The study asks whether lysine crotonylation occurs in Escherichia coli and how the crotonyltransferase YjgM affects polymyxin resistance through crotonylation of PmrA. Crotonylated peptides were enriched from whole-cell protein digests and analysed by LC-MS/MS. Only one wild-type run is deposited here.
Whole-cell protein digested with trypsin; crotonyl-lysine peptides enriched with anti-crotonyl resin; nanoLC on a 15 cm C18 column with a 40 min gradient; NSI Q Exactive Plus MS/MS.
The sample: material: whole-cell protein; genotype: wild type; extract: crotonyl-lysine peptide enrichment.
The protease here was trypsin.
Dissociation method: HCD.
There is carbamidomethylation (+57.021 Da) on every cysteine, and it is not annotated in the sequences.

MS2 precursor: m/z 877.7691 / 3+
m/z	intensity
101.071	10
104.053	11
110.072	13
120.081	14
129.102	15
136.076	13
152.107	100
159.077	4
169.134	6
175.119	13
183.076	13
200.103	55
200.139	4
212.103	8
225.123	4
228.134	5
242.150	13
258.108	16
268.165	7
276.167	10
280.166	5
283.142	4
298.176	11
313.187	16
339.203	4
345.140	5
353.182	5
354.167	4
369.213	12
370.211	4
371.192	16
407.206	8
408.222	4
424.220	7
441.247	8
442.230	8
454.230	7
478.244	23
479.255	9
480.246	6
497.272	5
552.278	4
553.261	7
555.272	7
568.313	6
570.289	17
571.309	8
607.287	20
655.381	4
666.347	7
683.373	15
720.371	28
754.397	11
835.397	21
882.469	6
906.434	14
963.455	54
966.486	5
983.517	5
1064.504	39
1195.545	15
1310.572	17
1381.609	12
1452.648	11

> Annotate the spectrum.
101.071,immonium Q
104.053,immonium M
159.077,int(TG)
175.119,y1
183.076,b2-NH3
200.103,b2
242.150,int(QL)
258.108,int(QE)
268.165,int(K[Crotonyl]A)
276.167,y2
280.166,int(TK[Crotonyl]-H2O)
298.176,int(TK[Crotonyl])
313.187,b3
339.203,int(K[Crotonyl]AA)
345.140,int(TGAD)
353.182,int(LQE-H2O)
369.213,int(TK[Crotonyl]A)
370.211,int(QLQ)
371.192,int(LQE)
407.206,y3
424.220,b4-NH3
441.247,b4
442.230,int(QEIA)
454.230,int(K[Crotonyl]AAD)
478.244,y4
497.272,int(AQTK[Crotonyl])
552.278,b5-H2O
553.261,b5-NH3
570.289,b5
607.287,y5
655.381,a6
666.347,b6-NH3
683.373,b6
720.371,y6
835.397,y7
882.469,b8
906.434,y8
963.455,y9
966.486,b9-NH3
983.517,b9
1064.504,y10
1195.545,y11
1310.572,y12
1381.609,y13
1452.648,y14

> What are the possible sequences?
AQLQEIAQTK[Crotonyl]AADMTGADIEAMTR
Certainty: very likely

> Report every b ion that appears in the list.
b2, b3, b4, b5, b6, b8 and b9.